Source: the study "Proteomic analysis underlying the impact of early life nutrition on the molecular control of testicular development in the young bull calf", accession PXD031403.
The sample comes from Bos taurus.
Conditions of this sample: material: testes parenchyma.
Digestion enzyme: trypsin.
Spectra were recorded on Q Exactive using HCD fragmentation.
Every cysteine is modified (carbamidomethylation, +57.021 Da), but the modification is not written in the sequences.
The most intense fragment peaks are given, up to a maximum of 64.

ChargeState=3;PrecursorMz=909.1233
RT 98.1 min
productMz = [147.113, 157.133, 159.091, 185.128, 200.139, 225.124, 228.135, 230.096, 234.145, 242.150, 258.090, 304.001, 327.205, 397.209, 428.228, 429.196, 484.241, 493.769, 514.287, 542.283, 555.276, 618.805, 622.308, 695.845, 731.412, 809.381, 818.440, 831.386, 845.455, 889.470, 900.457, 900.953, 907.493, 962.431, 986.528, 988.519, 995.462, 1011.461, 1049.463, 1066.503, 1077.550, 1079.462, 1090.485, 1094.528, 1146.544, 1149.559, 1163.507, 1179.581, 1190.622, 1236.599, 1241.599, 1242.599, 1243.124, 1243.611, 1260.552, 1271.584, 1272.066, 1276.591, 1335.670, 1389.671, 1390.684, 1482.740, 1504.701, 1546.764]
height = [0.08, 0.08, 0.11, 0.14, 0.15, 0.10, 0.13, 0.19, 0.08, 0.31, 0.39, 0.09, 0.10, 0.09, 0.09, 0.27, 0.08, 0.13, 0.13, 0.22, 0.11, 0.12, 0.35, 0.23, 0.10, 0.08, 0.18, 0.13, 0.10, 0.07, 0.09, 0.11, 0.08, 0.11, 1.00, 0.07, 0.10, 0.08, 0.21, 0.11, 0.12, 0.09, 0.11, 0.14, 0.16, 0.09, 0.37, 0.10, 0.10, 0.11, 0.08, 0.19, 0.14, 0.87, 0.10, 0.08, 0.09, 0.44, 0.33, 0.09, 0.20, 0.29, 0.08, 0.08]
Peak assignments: 731.412: y(7); 818.440: y(8) +S; 889.470: y(9) +A; 986.528: y(10) +P; 493.769: y(10)++; 1146.544: y(11) +C; 1243.611: y(12) +P; 622.308: y(12)++; 1390.684: y(13) +F; 695.845: y(13)++; 1546.764: y(15) +GV; 1149.559: y(22)++; 1242.599: y(23)++ +W; 242.150: b(2) +IQ; 428.228: b(3) +W; 995.462: b(8); 1066.503: b(9) +A; 1179.581: b(10) +L; 1236.599: b(11) +G; 618.805: b(11)++; 1335.670: b(12) +V; 1482.740: b(13) +F; 225.124: b(2)-NH3; 1049.463: b(9)-NH3; 157.133: internal AL-CO; 185.128: internal AL; 230.096: internal PC-CO; 258.090: internal PC; 159.091: imm. W
Best candidate: IQWVDDTHALGVFPCPASAAEALTR [confident, 99%]
Modified residues: only the fixed ones | Error: +5.5 ppm | Bond coverage: 13 of 24 | Order not shown by the fragments: I1-Q2, V4-H8, A19-R25